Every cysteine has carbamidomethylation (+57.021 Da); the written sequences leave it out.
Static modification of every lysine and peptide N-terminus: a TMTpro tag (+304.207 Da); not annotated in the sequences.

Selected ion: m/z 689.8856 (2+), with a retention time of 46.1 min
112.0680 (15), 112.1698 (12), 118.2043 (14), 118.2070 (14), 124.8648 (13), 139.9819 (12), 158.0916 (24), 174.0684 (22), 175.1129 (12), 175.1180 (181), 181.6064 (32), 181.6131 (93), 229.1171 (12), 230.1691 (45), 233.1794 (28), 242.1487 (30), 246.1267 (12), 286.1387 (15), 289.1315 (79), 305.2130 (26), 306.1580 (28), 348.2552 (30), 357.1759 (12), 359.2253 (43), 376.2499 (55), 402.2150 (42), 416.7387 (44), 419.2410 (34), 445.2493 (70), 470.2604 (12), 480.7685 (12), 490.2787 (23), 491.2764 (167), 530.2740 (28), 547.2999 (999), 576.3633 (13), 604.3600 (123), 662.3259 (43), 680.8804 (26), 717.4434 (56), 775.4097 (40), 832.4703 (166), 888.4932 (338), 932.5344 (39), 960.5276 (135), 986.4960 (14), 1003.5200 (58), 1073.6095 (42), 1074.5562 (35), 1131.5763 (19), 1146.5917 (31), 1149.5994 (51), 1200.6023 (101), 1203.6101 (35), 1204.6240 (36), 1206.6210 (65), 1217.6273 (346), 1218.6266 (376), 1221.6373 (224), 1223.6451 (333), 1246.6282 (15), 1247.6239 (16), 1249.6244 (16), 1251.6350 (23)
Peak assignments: 547.2999 y5 | 888.4932 y8 | 175.1180 y1 | 491.2764 b2 | 832.4703 b5 | 960.5276 b7 | 604.3600 b3 | 289.1315 y2-NH3 | 1003.5200 y9 | 717.4434 b4 | 376.2499 b1 | 662.3259 y6 | 1073.6095 b8 | 402.2150 y3-NH3 | 775.4097 y7 | 932.5344 a7 | 419.2410 y3 | 242.1487 internal GAL | 348.2552 a1 | 306.1580 y2 | 530.2740 y5-NH3 | 680.8804 precursor-H2O^2+ | 305.2130 cleaved tag | 158.0916 y1-NH3 | 490.2787 y4 | 286.1387 internal LDG | 986.4960 y9-NH3 | 576.3633 a3 | 229.1171 internal DI | 357.1759 internal LDGA
Rank 1: ADILDGALMR
Confidence: strong
PTMs: only the fixed ones
Neutral mass: 1377.757 Da
Order not shown by the fragments: none

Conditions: Sampled organism(s): Homo sapiens. Recorded for this sample: material: Merkel cell carcinoma cells. Protease for the digest: trypsin. MS2 spectra: HCD, acquired on Orbitrap Eclipse.